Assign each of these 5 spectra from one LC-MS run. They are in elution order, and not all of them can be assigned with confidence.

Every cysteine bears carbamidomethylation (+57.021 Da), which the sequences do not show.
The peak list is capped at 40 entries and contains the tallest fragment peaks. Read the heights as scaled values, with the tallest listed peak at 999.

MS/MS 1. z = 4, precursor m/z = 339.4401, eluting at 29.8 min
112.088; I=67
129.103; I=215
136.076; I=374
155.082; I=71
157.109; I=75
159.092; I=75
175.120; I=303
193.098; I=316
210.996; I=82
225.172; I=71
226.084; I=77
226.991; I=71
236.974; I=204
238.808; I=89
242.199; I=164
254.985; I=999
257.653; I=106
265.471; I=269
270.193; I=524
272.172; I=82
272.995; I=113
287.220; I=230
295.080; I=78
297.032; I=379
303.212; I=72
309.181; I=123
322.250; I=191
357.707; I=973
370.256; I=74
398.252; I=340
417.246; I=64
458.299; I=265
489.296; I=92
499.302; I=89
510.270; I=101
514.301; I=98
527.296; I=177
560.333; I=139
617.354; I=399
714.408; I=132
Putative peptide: RLQENPGAWKR (99%)
Mods: none | Intensity explained: 49% | Bonds covered: 9 of 10 | Order taken from the database: R1-L2
Explained peaks:
175.120  y1
303.212  y2
489.296  y3
560.333  y4
617.354  y5
309.181  y5^2
714.408  y6
357.707  y6^2
238.808  y6^3
270.193  b2
398.252  b3
527.296  b4
157.109  y1-18
510.270  b4-17
242.199  a2
370.256  a3
499.302  a4
155.082  internal PG
112.088  imm R-17
159.092  imm W

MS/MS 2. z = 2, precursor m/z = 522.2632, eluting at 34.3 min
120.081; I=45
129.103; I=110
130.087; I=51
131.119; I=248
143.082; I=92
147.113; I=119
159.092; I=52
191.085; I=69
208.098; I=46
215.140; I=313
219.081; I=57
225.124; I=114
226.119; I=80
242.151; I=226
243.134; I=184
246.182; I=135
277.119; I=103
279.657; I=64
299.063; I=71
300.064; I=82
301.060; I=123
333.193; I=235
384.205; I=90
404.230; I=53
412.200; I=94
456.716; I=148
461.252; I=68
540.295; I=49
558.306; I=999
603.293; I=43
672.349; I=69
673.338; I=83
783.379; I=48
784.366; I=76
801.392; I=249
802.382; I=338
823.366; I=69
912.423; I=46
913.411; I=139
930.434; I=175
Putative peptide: LQEN[Deamidated]PGAWK (70%) / LQ[Deamidated]ENPGAWK (30%)
These differ only in where the modification sits.
Explained peaks (best match):
147.113  y1
333.193  y2
404.230  y3
461.252  y4
558.306  y5
279.657  y5^2
673.338  y6
802.382  y7
930.434  y8
242.151  b2
129.103  y1-18
130.087  y1-17
784.366  y7-18
912.423  y8-18
913.411  y8-17
456.716  y8-18^2
225.124  b2-17
226.119  internal PGA
412.200  internal PGAW
159.092  imm W

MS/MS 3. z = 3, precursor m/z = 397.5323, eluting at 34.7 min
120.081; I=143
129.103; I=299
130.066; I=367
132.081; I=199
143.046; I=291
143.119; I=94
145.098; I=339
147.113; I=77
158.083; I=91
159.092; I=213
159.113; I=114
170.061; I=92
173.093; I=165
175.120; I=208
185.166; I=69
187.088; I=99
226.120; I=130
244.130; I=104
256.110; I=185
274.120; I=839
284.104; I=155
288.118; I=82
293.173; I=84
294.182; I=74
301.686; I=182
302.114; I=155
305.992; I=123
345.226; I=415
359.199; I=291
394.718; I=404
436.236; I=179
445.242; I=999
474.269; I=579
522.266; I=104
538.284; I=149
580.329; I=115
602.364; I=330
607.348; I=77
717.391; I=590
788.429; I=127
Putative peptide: N[Deamidated]WTADKEGLR (99%)
Mods: deamidation on N1 | Intensity explained: 71% | Bonds covered: 8 of 9 | Order taken from the database: G8-L9
Explained peaks:
175.120  y1
345.226  y3
474.269  y4
602.364  y5
301.686  y5^2
717.391  y6
359.199  y6^2
788.429  y7
394.718  y7^2
445.242  y8^2
538.284  y9^2
302.114  b2
293.173  y5-17^2
436.236  y8-18^2
284.104  b2-18
274.120  a2
145.098  internal TA-28
173.093  internal TA
244.130  internal DK
288.118  internal TAD
159.092  imm W

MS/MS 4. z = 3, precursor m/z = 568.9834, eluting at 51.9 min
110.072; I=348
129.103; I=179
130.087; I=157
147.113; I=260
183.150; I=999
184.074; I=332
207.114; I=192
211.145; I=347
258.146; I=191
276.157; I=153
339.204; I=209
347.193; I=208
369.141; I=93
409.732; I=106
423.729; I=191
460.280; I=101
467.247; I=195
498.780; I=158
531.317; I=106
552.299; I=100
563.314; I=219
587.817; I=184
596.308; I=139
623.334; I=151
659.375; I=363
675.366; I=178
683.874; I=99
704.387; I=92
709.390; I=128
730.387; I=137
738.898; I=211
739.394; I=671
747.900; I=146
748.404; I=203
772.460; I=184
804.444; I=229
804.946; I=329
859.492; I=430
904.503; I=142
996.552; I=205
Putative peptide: PLQQELHSLGAALAEK (99%)
Mods: none | Intensity explained: 86% | Bonds covered: 14 of 15 | Order taken from the database: Q4-E5
Explained peaks:
147.113  y1
276.157  y2
347.193  y3
460.280  y4
531.317  y5
659.375  y7
772.460  y8
859.492  y9
996.552  y10
498.780  y10^2
683.874  y13^2
747.900  y14^2
804.444  y15^2
211.145  b2
339.204  b3
596.308  b5
709.390  b6
423.729  b7^2
467.247  b8^2
552.299  b10^2
587.817  b11^2
623.334  b12^2
129.103  y1-18
130.087  y1-17
258.146  y2-18
675.366  y13-17^2
738.898  y14-18^2
739.394  y14-17^2
183.150  a2
110.072  imm H
748.404  y14^2 isotope
804.946  y15^2 isotope

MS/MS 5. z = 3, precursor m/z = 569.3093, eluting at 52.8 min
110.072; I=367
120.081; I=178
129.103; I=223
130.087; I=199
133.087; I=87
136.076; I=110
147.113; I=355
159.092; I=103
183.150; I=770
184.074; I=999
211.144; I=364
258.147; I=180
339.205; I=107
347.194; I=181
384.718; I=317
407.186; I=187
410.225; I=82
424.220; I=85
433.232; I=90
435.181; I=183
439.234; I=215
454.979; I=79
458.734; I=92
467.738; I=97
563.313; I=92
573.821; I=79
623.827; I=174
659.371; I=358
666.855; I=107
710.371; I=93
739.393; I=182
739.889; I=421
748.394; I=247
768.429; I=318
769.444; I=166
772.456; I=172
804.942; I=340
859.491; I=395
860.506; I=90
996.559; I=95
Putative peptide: PLQQ[Deamidated]ELHSLGAALAEK (90%) / PLQ[Deamidated]QELHSLGAALAEK (10%)
These differ only in where the modification sits.
Mods: deamidation on Q4 | Intensity explained: 62% | Bonds covered: 10 of 15 | Order taken from the database: Q4-L6, G10-A12, A14-E15
Explained peaks (best match):
147.113  y1
347.194  y3
659.371  y7
772.456  y8
859.491  y9
996.559  y10
748.394  y14^2
804.942  y15^2
211.144  b2
339.205  b3
710.371  b6
424.220  b7^2
467.738  b8^2
623.827  b12^2
129.103  y1-18
130.087  y1-17
258.147  y2-18
739.393  y14-18^2
739.889  y14-17^2
458.734  b8-18^2
183.150  a2
563.313  parent-18^3
110.072  imm H

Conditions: organism=Homo sapiens. Peptides were produced with trypsin as the protease. Precursor fragmentation: HCD.